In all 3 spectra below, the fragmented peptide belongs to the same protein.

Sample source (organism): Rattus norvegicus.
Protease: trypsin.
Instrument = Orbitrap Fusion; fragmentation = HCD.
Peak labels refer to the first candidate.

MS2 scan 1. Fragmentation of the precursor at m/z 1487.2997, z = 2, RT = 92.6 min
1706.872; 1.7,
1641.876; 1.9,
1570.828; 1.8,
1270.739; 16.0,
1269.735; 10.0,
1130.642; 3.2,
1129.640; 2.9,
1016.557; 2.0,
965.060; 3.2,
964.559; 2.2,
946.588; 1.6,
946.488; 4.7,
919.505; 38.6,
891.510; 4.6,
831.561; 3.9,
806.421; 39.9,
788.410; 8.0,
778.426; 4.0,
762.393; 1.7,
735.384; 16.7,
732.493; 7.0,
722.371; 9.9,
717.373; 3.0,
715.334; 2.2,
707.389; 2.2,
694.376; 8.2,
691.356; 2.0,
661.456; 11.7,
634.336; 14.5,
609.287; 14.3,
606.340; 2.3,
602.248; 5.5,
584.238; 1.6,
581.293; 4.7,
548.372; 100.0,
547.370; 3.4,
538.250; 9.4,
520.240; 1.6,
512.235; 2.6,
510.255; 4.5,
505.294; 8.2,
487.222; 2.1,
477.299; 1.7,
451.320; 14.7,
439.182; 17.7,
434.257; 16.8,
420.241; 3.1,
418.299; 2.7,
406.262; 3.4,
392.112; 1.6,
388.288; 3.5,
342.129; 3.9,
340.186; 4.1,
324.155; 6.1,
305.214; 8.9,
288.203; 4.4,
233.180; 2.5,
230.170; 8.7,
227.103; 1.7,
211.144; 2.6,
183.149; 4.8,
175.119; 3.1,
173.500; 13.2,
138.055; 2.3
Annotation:
| m/z | ion |
|---|---|
| 451.32 | y1 |
| 548.37 | y2 |
| 661.46 | y3 |
| 732.49 | y4 |
| 831.56 | y5 |
| 946.59 | y6 |
| 1269.74 | y9 |
| 434.26 | b1 |
| 505.29 | b2 |
| 634.34 | b3 |
| 735.38 | b4 |
| 806.42 | b5 |
| 919.51 | b6 |
| 1016.56 | b7 |
| 1129.64 | b8 |
| 717.37 | b4-H2O |
| 788.41 | b5-H2O |
| 406.26 | a1 |
| 477.30 | a2 |
| 606.34 | a3 |
| 707.39 | a4 |
| 778.43 | a5 |
| 891.51 | a6 |
| 183.15 | internal LP-CO |
| 211.14 | internal LP |
| 227.10 | internal PE |
| 324.16 | internal PPE |
| 340.19 | internal PIE |
| 342.13 | internal PED |
| 392.11 | internal EM(ox)D |
| 439.18 | internal PPED |
| 487.22 | internal PIEM(ox) |
| 512.24 | internal PEDVA |
| 538.25 | internal PPEDV |
| 602.25 | internal PIEM(ox)D |
| 609.29 | internal PPEDVA |
| 715.33 | internal PIEM(ox)DL |
| 305.21 | whole tag |
| 1130.64 | b8 13C |
Peptide call: (tmtpro)-EAETALPIEM(ox)DLAPPEDVALPK(tmtpro) (99%)

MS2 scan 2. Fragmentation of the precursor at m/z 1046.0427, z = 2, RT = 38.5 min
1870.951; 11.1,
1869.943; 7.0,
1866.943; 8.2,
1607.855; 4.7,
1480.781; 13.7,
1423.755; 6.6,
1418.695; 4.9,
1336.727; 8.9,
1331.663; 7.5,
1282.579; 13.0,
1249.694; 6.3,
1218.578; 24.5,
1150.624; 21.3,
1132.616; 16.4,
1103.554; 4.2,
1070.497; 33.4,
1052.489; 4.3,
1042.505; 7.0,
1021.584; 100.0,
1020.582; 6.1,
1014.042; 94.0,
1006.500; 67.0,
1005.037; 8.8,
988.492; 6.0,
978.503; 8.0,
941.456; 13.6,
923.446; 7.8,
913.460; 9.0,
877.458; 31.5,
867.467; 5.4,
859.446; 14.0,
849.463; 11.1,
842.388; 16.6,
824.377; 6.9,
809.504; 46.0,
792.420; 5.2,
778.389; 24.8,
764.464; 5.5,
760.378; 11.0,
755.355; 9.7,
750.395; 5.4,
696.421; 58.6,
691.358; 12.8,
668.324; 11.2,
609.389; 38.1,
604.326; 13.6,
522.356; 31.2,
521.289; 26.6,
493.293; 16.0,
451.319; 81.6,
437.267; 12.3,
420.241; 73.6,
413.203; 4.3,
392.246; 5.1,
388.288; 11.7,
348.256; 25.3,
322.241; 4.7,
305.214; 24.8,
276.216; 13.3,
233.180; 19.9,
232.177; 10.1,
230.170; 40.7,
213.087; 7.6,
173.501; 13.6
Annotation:
| m/z | ion |
|---|---|
| 451.32 | y1 |
| 522.36 | y2 |
| 609.39 | y3 |
| 696.42 | y4 |
| 809.50 | y5 |
| 1021.58 | y7 |
| 1150.62 | y8 |
| 1249.69 | y9 |
| 1336.73 | y10 |
| 1423.76 | y11 |
| 420.24 | b1 |
| 521.29 | b2 |
| 668.32 | b3 |
| 755.36 | b4 |
| 842.39 | b5 |
| 941.46 | b6 |
| 1070.50 | b7 |
| 1282.58 | b9 |
| 1132.62 | y8-H2O |
| 604.33 | b3-CH4SO |
| 691.36 | b4-CH4SO |
| 778.39 | b5-CH4SO |
| 824.38 | b5-H2O |
| 877.46 | b6-CH4SO |
| 923.45 | b6-H2O |
| 1006.50 | b7-CH4SO |
| 1052.49 | b7-H2O |
| 1103.55 | b8-CH4SO |
| 1218.58 | b9-CH4SO |
| 1331.66 | b10-CH4SO |
| 1418.70 | b11-CH4SO |
| 392.25 | a1 |
| 493.29 | a2 |
| 913.46 | a6 |
| 1042.51 | a7 |
| 1014.04 | p-CH4SO++ |
| 213.09 | internal PD |
| 413.20 | internal SVEP |
| 305.21 | whole tag |
Peptide call: (tmtpro)-DTM(ox)SSVEPDISSAK(tmtpro) (99%)

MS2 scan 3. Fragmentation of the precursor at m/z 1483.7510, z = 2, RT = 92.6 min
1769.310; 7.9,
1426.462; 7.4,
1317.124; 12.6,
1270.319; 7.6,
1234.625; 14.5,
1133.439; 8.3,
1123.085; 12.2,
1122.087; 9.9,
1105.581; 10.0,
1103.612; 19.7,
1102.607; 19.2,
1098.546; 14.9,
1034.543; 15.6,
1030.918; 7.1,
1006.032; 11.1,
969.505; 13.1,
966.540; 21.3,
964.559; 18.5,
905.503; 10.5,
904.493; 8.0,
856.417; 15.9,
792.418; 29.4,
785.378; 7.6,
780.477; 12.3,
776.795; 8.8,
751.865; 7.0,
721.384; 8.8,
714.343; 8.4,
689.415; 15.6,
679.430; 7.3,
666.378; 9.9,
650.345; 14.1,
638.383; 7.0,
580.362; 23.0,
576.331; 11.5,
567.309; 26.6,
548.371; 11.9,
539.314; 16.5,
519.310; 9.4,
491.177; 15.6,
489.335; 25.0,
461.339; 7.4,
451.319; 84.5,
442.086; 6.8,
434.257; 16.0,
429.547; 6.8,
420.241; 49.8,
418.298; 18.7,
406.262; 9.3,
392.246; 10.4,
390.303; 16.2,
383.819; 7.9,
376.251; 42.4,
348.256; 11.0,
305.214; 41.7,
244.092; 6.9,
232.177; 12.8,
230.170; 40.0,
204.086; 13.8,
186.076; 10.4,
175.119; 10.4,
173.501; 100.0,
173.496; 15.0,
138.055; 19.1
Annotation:
| m/z | ion |
|---|---|
| 451.32 | y1 |
| 580.36 | y2 |
| 679.43 | y3 |
| 780.48 | y4 |
| 966.54 | y6 |
| 420.24 | b1 |
| 567.31 | b2 |
| 714.34 | b3 |
| 785.38 | b4 |
| 856.42 | b5 |
| 969.51 | b6 |
| 1098.55 | b7 |
| 650.35 | b3-CH4SO |
| 721.38 | b4-CH4SO |
| 792.42 | b5-CH4SO |
| 905.50 | b6-CH4SO |
| 1034.54 | b7-CH4SO |
| 1105.58 | b8-CH4SO |
| 1234.63 | b9-CH4SO |
| 392.25 | a1 |
| 539.31 | a2 |
| 491.18 | internal PYDD |
| 305.21 | whole tag |
Peptide call: (tmtpro)-DFM(ox)AALEAEPYDDIVGETVEK(tmtpro) (99%)

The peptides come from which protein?
Microtubule-associated protein 4 (Map4, Q5M7W5).

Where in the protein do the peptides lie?
DFMAALEAEPYDDIVGETVEK (24-44), DTMSSVEPDISSAK (320-333), EAETALPIEMDLAPPEDVALPK (354-375).

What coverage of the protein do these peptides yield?
The sequence coverage is 57 of 1057 residues, equal to 5%.